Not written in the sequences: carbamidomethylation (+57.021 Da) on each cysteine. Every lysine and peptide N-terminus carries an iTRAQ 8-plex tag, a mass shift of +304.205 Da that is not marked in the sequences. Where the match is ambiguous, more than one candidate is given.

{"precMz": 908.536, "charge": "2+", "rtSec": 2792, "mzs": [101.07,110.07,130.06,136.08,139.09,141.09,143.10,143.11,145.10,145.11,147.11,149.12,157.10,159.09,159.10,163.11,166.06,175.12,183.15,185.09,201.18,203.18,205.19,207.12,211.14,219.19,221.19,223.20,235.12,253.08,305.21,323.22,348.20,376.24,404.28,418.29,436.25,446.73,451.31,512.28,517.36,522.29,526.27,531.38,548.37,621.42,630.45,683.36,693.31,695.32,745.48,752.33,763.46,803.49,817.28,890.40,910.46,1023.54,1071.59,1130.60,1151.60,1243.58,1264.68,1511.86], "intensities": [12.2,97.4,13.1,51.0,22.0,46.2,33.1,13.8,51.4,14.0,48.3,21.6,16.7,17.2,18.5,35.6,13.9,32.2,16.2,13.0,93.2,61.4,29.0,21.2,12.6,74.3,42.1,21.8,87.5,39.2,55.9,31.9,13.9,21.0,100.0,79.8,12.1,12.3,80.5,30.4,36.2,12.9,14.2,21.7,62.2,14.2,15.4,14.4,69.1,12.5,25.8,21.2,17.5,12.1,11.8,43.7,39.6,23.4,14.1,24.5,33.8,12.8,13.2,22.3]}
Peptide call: VLLDYESAGLK - firm, 99%
Modified residues: only the fixed ones | Explained intensity: 16% | Cleavages seen: 6 of 10 | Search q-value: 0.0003 | Protein match: Putative regucalcin-like (C7M84_013349, A0A3R7M6K0) | Precursor neutral mass: 1815.057 Da
Marked peaks: b1 at 404.28 | y1 at 451.31 | imm Y at 136.08 | b2 at 517.36 | b4 at 745.48 | b3 at 630.45 | y3 at 621.42 | y7 at 1071.59

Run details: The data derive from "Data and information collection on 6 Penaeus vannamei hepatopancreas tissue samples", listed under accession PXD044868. The sample is from Penaeus vannamei. The sample: material: hepatopancreas; treatment: white spot syndrome virus infection; time: 12 h post infection. Cleavage enzyme: trypsin. Spectra were acquired on Q Exactive HF.